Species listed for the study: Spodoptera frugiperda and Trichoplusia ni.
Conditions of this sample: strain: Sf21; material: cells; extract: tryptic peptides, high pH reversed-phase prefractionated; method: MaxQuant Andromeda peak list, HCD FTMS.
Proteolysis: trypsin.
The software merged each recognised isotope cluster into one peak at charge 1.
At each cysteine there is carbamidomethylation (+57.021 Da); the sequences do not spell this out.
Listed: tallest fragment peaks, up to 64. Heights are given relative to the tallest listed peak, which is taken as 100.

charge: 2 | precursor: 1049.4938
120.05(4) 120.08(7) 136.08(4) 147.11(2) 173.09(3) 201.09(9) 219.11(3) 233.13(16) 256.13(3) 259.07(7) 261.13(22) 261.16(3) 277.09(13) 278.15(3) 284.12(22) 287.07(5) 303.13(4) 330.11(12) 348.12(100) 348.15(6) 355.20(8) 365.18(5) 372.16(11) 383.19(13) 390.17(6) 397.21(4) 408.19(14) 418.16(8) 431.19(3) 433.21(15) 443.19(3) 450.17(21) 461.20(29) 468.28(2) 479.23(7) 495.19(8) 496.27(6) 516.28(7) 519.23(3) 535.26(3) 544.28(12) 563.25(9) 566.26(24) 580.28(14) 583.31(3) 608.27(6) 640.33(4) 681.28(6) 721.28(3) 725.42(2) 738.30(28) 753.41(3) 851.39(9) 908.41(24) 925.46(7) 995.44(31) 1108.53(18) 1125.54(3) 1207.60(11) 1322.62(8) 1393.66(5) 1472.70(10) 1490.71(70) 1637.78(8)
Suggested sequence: AEM[+15.9949]LFPADVLSGLGDSNW[+31.9898]K
Probability: 90%
Elemental formula: C92H140N22O32S; Theoretical neutral mass: 2096.9725 Da; Error: +0.3 ppm; Matched intensity: 84%; Backbone bonds with an ion: 17 of 18; Neutral mass: 2096.973 Da; Stretches of unproven order: A1-E2
Peaks accounted for: b3 (348.12), y14 (1490.71), y9 (995.44), b4 (461.20), y6 (738.30), y8 (908.41), y4 (566.26), int. M[+15.9949]L (261.13), b3-CH4SO (284.12), y10 (1108.53), int. M[+15.9949]L-CO (233.13), a4 (433.21), a5 (580.28), int. M[+15.9949]LF (408.19), int. PADV (383.19), int. EM[+15.9949] (277.09), b5-CH4SO (544.28), b3-H2O (330.11), y11 (1207.60), int. EM[+15.9949]L-H2O (372.16), y14-H2O (1472.70), y7 (851.39), b2 (201.09), y12 (1322.62), y15 (1637.78), y3 (479.23), immonium F (120.08), int. EM[+15.9949]-H2O (259.07), b5 (608.27), y2-NH3 (348.15), int. PADVL (496.27), int. EM[+15.9949]L (390.17), y5 (681.28), y2 (365.18), y13 (1393.66), b4-CH4SO (397.21), int. LF (261.16), int. FPAD (431.19), int. PADVLS (583.31), a2 (173.09), y6-NH3 (721.28), y1 (147.11)